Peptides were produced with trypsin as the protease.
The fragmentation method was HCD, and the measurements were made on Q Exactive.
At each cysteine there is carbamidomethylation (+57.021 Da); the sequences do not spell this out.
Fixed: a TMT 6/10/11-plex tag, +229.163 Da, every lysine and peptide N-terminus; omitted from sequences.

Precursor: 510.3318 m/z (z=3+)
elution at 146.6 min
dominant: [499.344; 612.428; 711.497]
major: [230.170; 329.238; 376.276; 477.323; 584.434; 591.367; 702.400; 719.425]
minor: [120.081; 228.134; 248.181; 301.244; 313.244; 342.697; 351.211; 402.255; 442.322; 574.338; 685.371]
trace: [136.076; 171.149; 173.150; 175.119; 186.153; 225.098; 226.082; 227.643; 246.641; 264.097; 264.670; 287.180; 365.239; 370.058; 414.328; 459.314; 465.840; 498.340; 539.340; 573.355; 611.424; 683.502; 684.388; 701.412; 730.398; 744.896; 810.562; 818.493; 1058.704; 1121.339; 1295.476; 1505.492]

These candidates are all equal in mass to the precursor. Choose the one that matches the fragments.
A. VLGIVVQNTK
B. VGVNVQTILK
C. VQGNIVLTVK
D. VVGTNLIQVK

Answer: A (VLGIVVQNTK).

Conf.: confident
Ions assigned: 228.134 is int. VQ | 230.170 is whole tag | 287.180 is y3-H2O++ | 301.244 is a1+ | 329.238 is b1+ | 351.211 is y4-H2O++ | 376.276 is y1+ | 414.328 is a2+ | 442.322 is b2+ | 459.314 is y2-H2O+ | 477.323 is y2+ | 499.344 is b3+ | 573.355 is y3-H2O+ | 574.338 is y3-NH3+ | 584.434 is a4+ | 591.367 is y3+ | 612.428 is b4+ | 683.502 is a5+ | 701.412 is y4-H2O+ | 702.400 is y4-NH3+ | 711.497 is b5+ | 719.425 is y4+ | 810.562 is b6+ | 818.493 is y5+